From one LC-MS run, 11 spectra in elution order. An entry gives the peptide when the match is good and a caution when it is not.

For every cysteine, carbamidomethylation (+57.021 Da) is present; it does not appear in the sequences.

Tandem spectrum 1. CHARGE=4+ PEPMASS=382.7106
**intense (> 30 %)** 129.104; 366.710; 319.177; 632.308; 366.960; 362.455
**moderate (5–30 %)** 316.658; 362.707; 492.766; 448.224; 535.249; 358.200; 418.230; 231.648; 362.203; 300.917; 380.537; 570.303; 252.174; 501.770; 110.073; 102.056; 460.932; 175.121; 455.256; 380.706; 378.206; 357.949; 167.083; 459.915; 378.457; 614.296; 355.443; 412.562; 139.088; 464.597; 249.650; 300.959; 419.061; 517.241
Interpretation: M[+15.9949]KLHELKPSEGSR 99%
Mods: oxidation on M1; Mass error: +16.8 ppm; Matched intensity: 61%; Taxon: Brochothrix thermosphacta; Precursor neutral mass: 1526.813 Da
Labelled peaks:
immonium E	102.06
immonium H	110.07
y1	175.12
y6++	316.66
y3	319.18
precursor-CH4SO++++	366.71
precursor-CH4SO++++ iso1	366.96
precursor-H2O++++	378.21
precursor-NH3++++	378.46
y10+++	380.54
y7++	380.71
y11+++	418.23
y4	448.22
y12+++	460.93
y9-H2O++	492.77
y9++	501.77
y5-H2O	517.24
y5	535.25
y10++	570.30
y6-H2O	614.30
y6	632.31

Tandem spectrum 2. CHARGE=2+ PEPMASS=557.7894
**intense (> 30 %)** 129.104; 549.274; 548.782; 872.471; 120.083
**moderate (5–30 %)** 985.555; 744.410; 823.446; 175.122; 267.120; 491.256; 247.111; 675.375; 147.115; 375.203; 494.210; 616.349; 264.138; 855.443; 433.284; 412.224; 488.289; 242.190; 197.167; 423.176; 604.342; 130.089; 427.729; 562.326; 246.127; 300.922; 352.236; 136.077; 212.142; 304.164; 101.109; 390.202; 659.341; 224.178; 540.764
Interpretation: QYFNEGTKK 99%
Mods: none; Mass error: +16.8 ppm; Matched intensity: 51%; Taxon: Brochothrix thermosphacta; Precursor neutral mass: 1113.564 Da
Labelled peaks:
immonium K	101.11
immonium F	120.08
y1-H2O	129.10
y1-NH3	130.09
immonium Y	136.08
y1	147.12
a2	264.14
y7++	412.22
y4	433.28
precursor-H2O++	548.78
precursor-NH3++	549.27
y5	562.33
y6-NH3	659.34
y7	823.45

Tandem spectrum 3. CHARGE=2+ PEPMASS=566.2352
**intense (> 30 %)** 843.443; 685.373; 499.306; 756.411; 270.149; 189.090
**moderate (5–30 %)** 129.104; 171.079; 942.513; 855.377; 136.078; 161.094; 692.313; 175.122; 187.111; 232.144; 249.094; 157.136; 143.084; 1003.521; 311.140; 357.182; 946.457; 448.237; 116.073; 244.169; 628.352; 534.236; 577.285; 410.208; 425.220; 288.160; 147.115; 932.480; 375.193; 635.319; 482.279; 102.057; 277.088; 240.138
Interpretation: M[+15.9949]EYDEAMAR 90%
Mods: oxidation on M1; Mass error: +16.4 ppm; Matched intensity: 15%; Taxon: Brochothrix thermosphacta; Precursor neutral mass: 1130.456 Da
Labelled peaks:
immonium E	102.06
immonium Y	136.08
y1	175.12
a2	249.09
b2	277.09
y4	448.24
precursor-CH4SO++	534.24
y5	577.29
y6	692.31
y7	855.38
Likely interfering peptide: STVSAGEPLNR (2+), giving b2 189.09, b3 288.16, b4 375.19, y4 499.31, y5 628.35, y6 685.37, y7 756.41, y8 843.44, y9 942.51

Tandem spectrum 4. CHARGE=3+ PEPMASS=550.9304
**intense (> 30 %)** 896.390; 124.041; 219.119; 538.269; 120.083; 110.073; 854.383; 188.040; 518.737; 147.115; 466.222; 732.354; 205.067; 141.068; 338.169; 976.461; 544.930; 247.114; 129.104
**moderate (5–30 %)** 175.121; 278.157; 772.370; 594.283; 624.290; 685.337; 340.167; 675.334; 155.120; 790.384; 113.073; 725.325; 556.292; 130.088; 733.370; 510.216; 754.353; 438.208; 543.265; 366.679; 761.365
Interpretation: AREQAESFGHSFER 90%
Mods: none; Mass error: +8.9 ppm; Matched intensity: 36%; Taxon: Brochothrix thermosphacta; Precursor neutral mass: 1649.769 Da
Labelled peaks:
immonium H	110.07
immonium F	120.08
y1	175.12
y5++	338.17
b3-NH3	340.17
y6++	366.68
y4	538.27
precursor-H2O+++	544.93
b5	556.29
y5	675.33
b6	685.34
y6	732.35
b7-H2O	754.35
b7	772.37
y13++	790.38
b9	976.46
Likely interfering peptide: GM[+15.9949]GNMQGMMK (2+), giving y1 147.12, b2 205.07, y2 278.16, y4 466.22, y5 594.28, y6 725.33, y8 896.39

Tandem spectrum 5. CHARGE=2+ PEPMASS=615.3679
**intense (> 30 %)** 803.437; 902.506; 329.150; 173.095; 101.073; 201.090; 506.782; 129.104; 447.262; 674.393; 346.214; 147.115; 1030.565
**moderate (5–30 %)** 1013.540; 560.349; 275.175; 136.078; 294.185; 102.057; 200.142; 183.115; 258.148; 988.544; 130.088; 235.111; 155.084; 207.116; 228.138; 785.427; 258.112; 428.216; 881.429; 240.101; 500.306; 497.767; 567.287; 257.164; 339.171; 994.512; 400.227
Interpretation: LKDELKDLQK 90%
Mods: none; Mass error: +15.1 ppm; Matched intensity: 9%; Precursor neutral mass: 1228.721 Da
Labelled peaks:
y1-NH3	130.09
y1	147.12
y2-NH3	258.15
y2	275.18
y8	988.54

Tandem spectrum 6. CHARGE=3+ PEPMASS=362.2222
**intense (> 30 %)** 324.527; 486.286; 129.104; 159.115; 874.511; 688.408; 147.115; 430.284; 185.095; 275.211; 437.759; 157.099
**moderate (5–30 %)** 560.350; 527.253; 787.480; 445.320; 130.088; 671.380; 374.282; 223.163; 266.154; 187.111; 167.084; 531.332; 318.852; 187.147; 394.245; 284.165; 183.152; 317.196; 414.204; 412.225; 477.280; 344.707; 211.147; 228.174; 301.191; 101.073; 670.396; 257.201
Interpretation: IPSVQDAVKK 99%
Mods: none; Mass error: +14.7 ppm; Matched intensity: 90%; Taxon: Brochothrix thermosphacta; Precursor neutral mass: 1083.645 Da
Labelled peaks:
immonium Q	101.07
y1-H2O	129.10
y1-NH3	130.09
y1	147.12
int(PS-CO)	157.10
int(SV-CO)	159.12
int(PS-H2O)	167.08
a2	183.15
int(PS)	185.10
int(SV)	187.11
b2	211.15
y4++	223.16
int(VK)	228.17
y2-H2O	257.20
int(PSV-H2O)	266.15
y2	275.21
int(PSV)	284.17
y9+++	324.53
y6++	344.71
y3	374.28
y7++	394.25
int(PSVQ)	412.23
int(VQDA)	414.20
y8++	437.76
y4	445.32
y9-H2O++	477.28
y9++	486.29
int(PSVQD)	527.25
y5	560.35
y6-H2O	670.40
y6-NH3	671.38
y6	688.41
y7	787.48
y8	874.51

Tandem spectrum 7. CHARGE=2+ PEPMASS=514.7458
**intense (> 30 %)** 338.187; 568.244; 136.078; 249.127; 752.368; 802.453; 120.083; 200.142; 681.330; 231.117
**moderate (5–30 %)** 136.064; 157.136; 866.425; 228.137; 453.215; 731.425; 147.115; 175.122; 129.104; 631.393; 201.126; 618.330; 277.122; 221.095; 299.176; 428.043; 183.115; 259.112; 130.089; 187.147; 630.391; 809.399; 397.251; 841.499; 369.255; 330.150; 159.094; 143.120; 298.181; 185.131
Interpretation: EFAIDDYR 99%
Mods: none; Mass error: +15.5 ppm; Matched intensity: 56%; Precursor neutral mass: 1027.477 Da
Labelled peaks:
immonium F	120.08
immonium Y	136.08
int(AI-CO)	157.14
y1	175.12
int(AI)	185.13
a2	249.13
b2-H2O	259.11
b2	277.12
b3-H2O	330.15
y2	338.19
y3	453.22
y4	568.24
y5	681.33
y6	752.37

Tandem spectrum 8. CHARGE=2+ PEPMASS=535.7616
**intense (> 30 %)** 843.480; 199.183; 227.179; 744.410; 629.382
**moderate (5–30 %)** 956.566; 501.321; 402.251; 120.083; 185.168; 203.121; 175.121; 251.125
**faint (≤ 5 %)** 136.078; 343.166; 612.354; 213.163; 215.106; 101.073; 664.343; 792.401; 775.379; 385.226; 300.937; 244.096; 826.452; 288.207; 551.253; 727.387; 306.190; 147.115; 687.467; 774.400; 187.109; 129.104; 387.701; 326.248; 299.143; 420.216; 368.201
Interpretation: FMQLMDSAK 90%
Mods: none; Mass error: +14.0 ppm; Matched intensity: 8%; Taxon: Brochothrix thermosphacta; Precursor neutral mass: 1069.509 Da
Labelled peaks:
immonium Q	101.07
immonium F	120.08
y1-H2O	129.10
y1	147.12
a2	251.13
y7-H2O++	387.70
y4	420.22
y5	551.25
y6	664.34
y7-H2O	774.40
y7-NH3	775.38
y7	792.40

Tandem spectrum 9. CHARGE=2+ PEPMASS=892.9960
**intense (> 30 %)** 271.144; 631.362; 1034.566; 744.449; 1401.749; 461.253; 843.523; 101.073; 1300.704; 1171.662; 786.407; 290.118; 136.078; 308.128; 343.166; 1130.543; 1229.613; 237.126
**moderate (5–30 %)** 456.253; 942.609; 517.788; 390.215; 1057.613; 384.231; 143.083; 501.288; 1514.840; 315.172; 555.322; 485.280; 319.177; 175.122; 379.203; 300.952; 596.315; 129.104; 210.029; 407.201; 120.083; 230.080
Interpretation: AAQLTENDVVIGIAASGR 99%
Mods: none; Mass error: +19.4 ppm; Matched intensity: 56%; Taxon: Brochothrix thermosphacta; Precursor neutral mass: 1783.977 Da
Labelled peaks:
immonium Q	101.07
b2	143.08
y1	175.12
int(ND)	230.08
b3	271.14
y3	319.18
b4	384.23
y4	390.22
y5	461.25
b5	485.28
b6-H2O	596.32
y7	631.36
y8	744.45
y9	843.52
y11	1057.61
y12	1171.66
y13	1300.70
y14	1401.75
y15	1514.84

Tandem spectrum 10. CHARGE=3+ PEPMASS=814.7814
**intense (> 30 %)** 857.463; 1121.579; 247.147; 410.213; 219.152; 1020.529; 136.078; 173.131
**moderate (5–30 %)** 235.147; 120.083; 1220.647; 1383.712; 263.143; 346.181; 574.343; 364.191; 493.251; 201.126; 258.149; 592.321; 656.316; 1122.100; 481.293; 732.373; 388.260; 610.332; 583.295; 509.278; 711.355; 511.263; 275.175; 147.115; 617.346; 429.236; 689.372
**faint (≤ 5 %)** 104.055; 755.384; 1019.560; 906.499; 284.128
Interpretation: SIGFTNEQIFIINKGDILEYK 60%
Precursor neutral mass: 2441.322 Da
Labelled peaks:
immonium F	120.08
immonium Y	136.08
y1	147.12
a2	173.13
b2	201.13
b3	258.15
y17++	1019.56
Likely interfering peptide: FVYVTYPADWLQK (2+), giving b2 247.15, y2 275.18, y3 388.26, b3 410.21, y4 574.34, b5 610.33, y5 689.37, y7 857.46, y8 1020.53, y9 1121.58, y10 1220.65, y11 1383.71

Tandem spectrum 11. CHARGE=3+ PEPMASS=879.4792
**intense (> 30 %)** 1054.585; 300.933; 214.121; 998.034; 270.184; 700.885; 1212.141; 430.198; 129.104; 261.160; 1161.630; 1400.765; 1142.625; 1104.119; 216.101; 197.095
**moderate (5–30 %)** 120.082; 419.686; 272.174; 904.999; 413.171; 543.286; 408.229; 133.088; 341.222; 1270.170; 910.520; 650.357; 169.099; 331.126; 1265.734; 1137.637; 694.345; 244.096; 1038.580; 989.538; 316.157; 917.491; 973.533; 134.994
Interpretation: VNTDVLGELTEAEKVQFLELFNK 99%
Mods: none; Mass error: +15.6 ppm; Matched intensity: 64%; Taxon: Brochothrix thermosphacta; Precursor neutral mass: 2635.416 Da
Labelled peaks:
immonium F	120.08
y1-H2O	129.10
b2-NH3	197.10
b2	214.12
int(NT)	216.10
y2	261.16
int(VLG)	270.18
int(NTD)	331.13
y3	408.23
b4-NH3	413.17
b4	430.20
y5	650.36
y15++	905.00
y7	910.52
y17-NH3++	989.54
y17++	998.03
y8	1038.58
y18++	1054.59
y19++	1104.12
y9	1137.64
y20++	1161.63
y21++	1212.14
y10	1265.73

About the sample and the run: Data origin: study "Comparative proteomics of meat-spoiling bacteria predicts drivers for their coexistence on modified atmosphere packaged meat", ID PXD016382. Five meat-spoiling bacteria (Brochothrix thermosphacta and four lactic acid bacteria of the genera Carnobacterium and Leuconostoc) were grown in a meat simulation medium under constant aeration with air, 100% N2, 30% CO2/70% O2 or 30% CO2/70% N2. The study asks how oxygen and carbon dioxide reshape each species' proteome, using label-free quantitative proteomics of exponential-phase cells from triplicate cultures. The sample: material: bacterial cells; medium: meat simulation medium; time: exponential growth phase. Proteins were digested with trypsin. How were the spectra acquired? On Q Exactive HF-X, using HCD.